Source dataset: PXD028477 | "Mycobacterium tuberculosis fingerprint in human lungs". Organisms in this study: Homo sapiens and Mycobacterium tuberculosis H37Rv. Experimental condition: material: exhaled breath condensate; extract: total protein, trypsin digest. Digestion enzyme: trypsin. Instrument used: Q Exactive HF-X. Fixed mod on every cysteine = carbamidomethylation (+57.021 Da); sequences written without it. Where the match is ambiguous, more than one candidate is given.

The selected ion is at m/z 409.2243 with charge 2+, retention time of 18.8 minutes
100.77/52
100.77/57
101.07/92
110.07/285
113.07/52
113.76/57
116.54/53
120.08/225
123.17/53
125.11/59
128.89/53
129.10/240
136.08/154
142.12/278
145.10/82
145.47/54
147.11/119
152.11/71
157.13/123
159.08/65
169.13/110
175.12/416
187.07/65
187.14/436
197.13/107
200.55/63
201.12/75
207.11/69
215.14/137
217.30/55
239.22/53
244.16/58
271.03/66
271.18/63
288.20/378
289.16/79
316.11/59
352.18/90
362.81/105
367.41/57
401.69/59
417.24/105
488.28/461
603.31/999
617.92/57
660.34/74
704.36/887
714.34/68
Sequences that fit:
  LTDAELR [99%]
Mods: none
Formula: C34H60N10O13
Error: -0.1 ppm
Precursor neutral mass: 816.434 Da
Residues whose order the peaks leave open: none
Matched peaks: 159.08: int DA-CO; 175.12: y1; 187.07: int DA; 187.14: a2; 197.13: b2-H2O; 215.14: b2; 271.18: y2-NH3; 288.20: y2; 316.11: int DAE; 417.24: y3; 488.28: y4; 603.31: y5; 704.36: y6